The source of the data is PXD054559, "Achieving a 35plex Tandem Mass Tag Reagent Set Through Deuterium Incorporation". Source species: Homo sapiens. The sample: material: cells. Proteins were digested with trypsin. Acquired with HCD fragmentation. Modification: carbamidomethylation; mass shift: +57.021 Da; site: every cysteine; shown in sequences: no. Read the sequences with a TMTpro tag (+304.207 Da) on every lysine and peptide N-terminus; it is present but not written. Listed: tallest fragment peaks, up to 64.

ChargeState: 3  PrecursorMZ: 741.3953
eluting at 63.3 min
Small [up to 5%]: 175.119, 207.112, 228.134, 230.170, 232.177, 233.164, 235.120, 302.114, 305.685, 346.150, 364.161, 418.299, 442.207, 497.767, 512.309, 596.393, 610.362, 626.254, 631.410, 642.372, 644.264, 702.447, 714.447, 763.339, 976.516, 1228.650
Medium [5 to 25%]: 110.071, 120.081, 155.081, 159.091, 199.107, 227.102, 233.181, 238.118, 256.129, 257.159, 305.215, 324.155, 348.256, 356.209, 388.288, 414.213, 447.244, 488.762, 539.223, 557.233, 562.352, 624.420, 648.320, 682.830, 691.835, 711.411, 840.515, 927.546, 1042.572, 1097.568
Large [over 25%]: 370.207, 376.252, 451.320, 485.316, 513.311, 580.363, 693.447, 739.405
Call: AHPEPGTWDSFLEK
Confidence: secure, 99%
PTMs: only the fixed ones; Elemental formula: C90[13C]14H154N20[15N]4O29; Monoisotopic mass: 2221.1665 Da; Precursor error: -1.1 ppm; Intensity explained: 86%; Bonds covered: 12 of 13; Protein: Sulfotransferase 1A3 (SULT1A3, P0DMM9); Residues: 148-161
Assignments:
110.071 imm H
120.081 imm F
155.081 int PG
159.091 imm W
199.107 int PE-CO
227.102 int PE
235.120 int HP
238.118 int PGT-H2O
256.129 int PGT
257.159 b2++
302.114 int WD
305.215 cleaved tag
305.685 b3++
324.155 int PEP
346.150 int HPE-H2O
348.256 a1
364.161 int HPE
370.207 b4++
376.252 b1
442.207 int PGTW
447.244 b6++
451.320 y1
485.316 a2
488.762 b7-H2O++
497.767 b7++
513.311 b2
557.233 int PGTWD
562.352 y2-H2O
580.363 y2
610.362 b3
644.264 int PGTWDS
648.320 b9++
682.830 b10-H2O++
691.835 b10++
693.447 y3
711.411 a4
739.405 b4
840.515 y4
927.546 y5
976.516 b7-H2O
1042.572 y6
1228.650 y7